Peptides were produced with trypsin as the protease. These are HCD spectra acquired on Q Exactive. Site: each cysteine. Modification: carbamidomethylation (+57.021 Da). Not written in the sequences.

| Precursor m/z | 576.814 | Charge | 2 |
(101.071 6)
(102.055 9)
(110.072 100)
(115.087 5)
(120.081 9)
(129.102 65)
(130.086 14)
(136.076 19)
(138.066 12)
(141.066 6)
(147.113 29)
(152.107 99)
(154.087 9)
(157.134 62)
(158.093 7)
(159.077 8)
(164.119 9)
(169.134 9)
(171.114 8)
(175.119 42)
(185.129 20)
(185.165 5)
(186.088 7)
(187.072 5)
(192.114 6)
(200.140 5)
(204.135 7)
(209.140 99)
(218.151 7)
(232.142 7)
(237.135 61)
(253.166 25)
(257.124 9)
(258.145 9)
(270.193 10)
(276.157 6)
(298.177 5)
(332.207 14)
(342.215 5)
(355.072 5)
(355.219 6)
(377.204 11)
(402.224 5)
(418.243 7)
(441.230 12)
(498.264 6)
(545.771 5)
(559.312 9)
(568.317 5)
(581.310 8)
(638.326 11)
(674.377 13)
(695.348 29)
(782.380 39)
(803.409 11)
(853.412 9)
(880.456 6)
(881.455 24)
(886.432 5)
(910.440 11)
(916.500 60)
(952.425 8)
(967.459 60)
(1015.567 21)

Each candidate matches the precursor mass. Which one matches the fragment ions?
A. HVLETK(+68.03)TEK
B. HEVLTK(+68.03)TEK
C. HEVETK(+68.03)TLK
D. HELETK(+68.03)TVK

HVLETK(+68.03)TEK (A).

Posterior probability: 99%
Marked peaks: 102.055 [immonium E], 110.072 [immonium H], 129.102 [y1-18], 130.086 [y1-17], 147.113 [y1], 209.140 [a2], 237.135 [b2], 258.145 [y2-18], 276.157 [y2], 332.207 [b3-18], 377.204 [y3], 674.377 [y5], 803.409 [y6], 916.500 [y7], 1015.567 [y8]